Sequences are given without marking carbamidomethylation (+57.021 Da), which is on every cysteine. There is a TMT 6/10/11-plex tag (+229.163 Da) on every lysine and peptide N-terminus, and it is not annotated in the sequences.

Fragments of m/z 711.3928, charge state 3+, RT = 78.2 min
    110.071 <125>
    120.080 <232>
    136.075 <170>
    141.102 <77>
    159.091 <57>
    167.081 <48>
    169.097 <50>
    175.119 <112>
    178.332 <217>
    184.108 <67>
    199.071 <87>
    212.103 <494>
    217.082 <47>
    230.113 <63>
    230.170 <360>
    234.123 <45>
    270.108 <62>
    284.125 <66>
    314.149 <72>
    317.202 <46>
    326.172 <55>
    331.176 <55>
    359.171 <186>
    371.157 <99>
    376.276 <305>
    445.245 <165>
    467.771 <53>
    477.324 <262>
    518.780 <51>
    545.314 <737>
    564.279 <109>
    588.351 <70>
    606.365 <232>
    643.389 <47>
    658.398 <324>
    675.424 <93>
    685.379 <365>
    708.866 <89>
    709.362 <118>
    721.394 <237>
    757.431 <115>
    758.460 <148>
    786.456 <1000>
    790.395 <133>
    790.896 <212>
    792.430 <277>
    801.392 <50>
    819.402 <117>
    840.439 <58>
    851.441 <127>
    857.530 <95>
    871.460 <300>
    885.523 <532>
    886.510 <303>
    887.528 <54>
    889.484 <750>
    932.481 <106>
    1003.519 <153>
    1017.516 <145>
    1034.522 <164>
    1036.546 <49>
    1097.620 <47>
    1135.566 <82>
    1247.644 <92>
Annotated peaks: 120.080 imm. F, 141.102 internal-PA-CO, 169.097 internal-PA, 184.108 internal-PN-CO, 212.103 internal-PN, 230.170 tag ion, 284.125 internal-PAD, 317.202 b1, 359.171 internal-PNF, 376.276 y1, 445.245 y6^2, 477.324 y2, 518.780 y7^2, 545.314 b3, 588.351 y3-H2O, 606.365 y3, 658.398 b4, 721.394 y4, 758.460 a5, 786.456 b5, 792.430 y5, 857.530 a6, 885.523 b6, 889.484 y6, 1036.546 y7, 1247.644 y9
Possible sequences:
1) SLDIQVPNFPADETK, confident
Molecular formula: C90[13C]8H156N20[15N]2O30; Calculated mass: 2131.1567 Da; Share of listed intensity explained: 61%; Bonds covered: 12 of 14; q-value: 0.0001; Source protein: Glutamine--tRNA ligase (QARS1, P47897); Measured neutral mass: 2131.157 Da

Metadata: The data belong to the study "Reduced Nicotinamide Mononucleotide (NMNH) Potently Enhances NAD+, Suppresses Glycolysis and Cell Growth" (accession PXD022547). Organism(s): Homo sapiens. Sample details: material: cultured cells. Protease: trypsin. These are HCD spectra acquired on Orbitrap Fusion Lumos.